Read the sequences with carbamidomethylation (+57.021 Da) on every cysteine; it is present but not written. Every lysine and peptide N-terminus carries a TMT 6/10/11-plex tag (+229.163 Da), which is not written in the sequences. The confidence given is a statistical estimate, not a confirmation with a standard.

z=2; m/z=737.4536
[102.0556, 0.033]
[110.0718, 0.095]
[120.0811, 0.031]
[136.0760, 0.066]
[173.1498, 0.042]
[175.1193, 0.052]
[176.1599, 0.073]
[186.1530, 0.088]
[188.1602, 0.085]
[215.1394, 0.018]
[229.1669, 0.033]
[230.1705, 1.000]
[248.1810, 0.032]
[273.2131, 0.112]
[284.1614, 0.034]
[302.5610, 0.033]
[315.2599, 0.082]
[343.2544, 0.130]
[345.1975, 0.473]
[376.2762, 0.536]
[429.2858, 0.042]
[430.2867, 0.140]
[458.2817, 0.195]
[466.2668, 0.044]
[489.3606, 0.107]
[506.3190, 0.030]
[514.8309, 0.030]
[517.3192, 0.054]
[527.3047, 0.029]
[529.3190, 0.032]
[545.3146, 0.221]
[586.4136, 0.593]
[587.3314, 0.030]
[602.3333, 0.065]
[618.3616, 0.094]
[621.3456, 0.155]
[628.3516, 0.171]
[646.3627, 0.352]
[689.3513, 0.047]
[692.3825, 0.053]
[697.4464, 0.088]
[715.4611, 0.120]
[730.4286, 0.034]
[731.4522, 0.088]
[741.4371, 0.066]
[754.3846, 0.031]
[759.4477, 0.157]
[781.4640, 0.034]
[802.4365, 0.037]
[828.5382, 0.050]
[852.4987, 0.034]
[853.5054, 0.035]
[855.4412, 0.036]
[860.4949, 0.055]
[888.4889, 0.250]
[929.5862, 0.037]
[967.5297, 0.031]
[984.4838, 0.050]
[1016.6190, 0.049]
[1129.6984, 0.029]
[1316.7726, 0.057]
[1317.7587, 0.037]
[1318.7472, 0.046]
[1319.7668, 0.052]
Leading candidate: DLSTIEPLK 50% / DISTLEPLK 50%
Precursor neutral mass: 1472.893 Da
Interpreted peaks (top candidate):
[102.0556, 0.033] Imm-E
[110.0718, 0.095] ?
[120.0811, 0.031] ?
[136.0760, 0.066] ?
[173.1498, 0.042] ?
[175.1193, 0.052] ?
[176.1599, 0.073] ?
[186.1530, 0.088] ?
[188.1602, 0.085] ?
[215.1394, 0.018] internal-TI
[229.1669, 0.033] ?
[230.1705, 1.000] cleaved tag
[248.1810, 0.032] ?
[273.2131, 0.112] ?
[284.1614, 0.034] ?
[302.5610, 0.033] ?
[315.2599, 0.082] ?
[343.2544, 0.130] ?
[345.1975, 0.473] b1
[376.2762, 0.536] y1
[429.2858, 0.042] ?
[430.2867, 0.140] a2
[458.2817, 0.195] b2
[466.2668, 0.044] ?
[489.3606, 0.107] y2
[506.3190, 0.030] ?
[514.8309, 0.030] ?
[517.3192, 0.054] a3
[527.3047, 0.029] b3-18
[529.3190, 0.032] ?
[545.3146, 0.221] b3
[586.4136, 0.593] y3
[587.3314, 0.030] ?
[602.3333, 0.065] ?
[618.3616, 0.094] ?
[621.3456, 0.155] ?
[628.3516, 0.171] b4-18
[646.3627, 0.352] b4
[689.3513, 0.047] ?
[692.3825, 0.053] ?
[697.4464, 0.088] y4-18
[715.4611, 0.120] y4
[730.4286, 0.034] ?
[731.4522, 0.088] a5
[741.4371, 0.066] b5-18
[754.3846, 0.031] ?
[759.4477, 0.157] b5
[781.4640, 0.034] ?
[802.4365, 0.037] ?
[828.5382, 0.050] y5
[852.4987, 0.034] ?
[853.5054, 0.035] ?
[855.4412, 0.036] ?
[860.4949, 0.055] a6
[888.4889, 0.250] b6
[929.5862, 0.037] y6
[967.5297, 0.031] b7-18
[984.4838, 0.050] ?
[1016.6190, 0.049] y7
[1129.6984, 0.029] y8
[1316.7726, 0.057] ?
[1317.7587, 0.037] ?
[1318.7472, 0.046] ?
[1319.7668, 0.052] ?
Likely co-fragmented peptide: LYDAYELK/2 at m/z 736.93, with 506.32 b2; 621.35 b3; 692.38 b4; 781.46 y4; 852.50 y5; 855.44 b5; 984.48 b6

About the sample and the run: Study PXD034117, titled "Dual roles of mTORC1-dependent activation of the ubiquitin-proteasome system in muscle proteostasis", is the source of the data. Sample organism: Mus musculus. Experimental condition: material: skeletal muscle. Enzymatic digestion was performed using trypsin. Which instrument? Q Exactive HF.